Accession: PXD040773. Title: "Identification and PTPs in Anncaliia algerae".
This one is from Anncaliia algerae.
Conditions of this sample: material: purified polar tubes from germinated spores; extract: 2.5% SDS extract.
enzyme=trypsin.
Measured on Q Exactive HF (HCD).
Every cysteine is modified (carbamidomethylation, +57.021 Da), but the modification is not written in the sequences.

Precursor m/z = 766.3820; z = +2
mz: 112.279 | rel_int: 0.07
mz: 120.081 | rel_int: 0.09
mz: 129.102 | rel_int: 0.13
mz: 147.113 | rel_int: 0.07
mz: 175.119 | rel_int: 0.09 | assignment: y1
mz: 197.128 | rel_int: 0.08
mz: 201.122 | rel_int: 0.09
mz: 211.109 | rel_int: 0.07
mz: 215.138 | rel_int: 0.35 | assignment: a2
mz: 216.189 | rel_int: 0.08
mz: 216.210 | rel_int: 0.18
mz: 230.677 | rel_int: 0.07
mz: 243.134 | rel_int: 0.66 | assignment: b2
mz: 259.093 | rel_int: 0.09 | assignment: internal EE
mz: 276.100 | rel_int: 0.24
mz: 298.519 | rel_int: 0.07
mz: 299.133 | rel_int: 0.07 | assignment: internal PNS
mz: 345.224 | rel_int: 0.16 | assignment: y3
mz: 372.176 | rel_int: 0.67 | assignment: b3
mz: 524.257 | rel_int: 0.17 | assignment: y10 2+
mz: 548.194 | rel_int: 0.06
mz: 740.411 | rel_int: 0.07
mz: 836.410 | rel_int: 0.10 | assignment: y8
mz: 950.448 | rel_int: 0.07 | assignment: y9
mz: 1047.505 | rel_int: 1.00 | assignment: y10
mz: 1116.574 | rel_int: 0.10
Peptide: LEELPNSSTTDLGR - 0.99
Mods: none
Calculated monoisotopic mass: 1530.7526 Da
Share of listed intensity explained: 70%
Bond coverage: 7 of 13
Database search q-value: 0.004
From protein: Uncharacterized protein (H312_03129, A0A059EWT6)
Position in protein: 36-49
Protein's organism: Anncaliia algerae
Order taken from the database: L1-E2, S7-D11, L12-G13